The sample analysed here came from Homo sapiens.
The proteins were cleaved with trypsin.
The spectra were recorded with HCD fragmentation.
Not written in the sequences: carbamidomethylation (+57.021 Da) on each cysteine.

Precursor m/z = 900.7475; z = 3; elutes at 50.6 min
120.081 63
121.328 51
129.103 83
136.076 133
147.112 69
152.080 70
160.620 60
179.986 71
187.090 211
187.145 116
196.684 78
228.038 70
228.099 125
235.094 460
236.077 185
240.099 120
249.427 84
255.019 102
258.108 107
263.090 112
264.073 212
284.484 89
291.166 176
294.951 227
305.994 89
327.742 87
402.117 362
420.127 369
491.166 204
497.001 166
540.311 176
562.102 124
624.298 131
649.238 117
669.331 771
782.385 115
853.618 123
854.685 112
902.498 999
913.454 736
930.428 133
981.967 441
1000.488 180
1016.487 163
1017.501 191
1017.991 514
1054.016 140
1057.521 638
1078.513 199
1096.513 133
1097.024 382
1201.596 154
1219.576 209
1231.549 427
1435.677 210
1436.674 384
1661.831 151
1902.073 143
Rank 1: MMSSASAAGTQQIYSQGSPFPSGHSGK isolated at M+1 (prob. 50%); alternatively MMSSASAAGTQQ[Deamidated]IYSQGSPFPSGHSGK (prob. 15%); alternatively MMSSASAAGTQ[Deamidated]QIYSQGSPFPSGHSGK (prob. 15%); alternatively MMSSASAAGTQQIYSQ[Deamidated]GSPFPSGHSGK (prob. 5%)
Taxon: Homo sapiens
Explained peaks (top candidate): 147.11 y1, 291.17 y3, 669.33 y7, 913.45 y9, 1000.49 y10, 1057.52 y11, 1435.68 y14, 981.97 y19²⁺, 1017.50 y20²⁺, 1096.51 y22²⁺, 263.09 b2, 129.10 y1-H2O, 235.09 a2, 120.08 imm(F), 136.08 imm(Y), 1097.02 y22²⁺ isotope, 1436.67 y14 isotope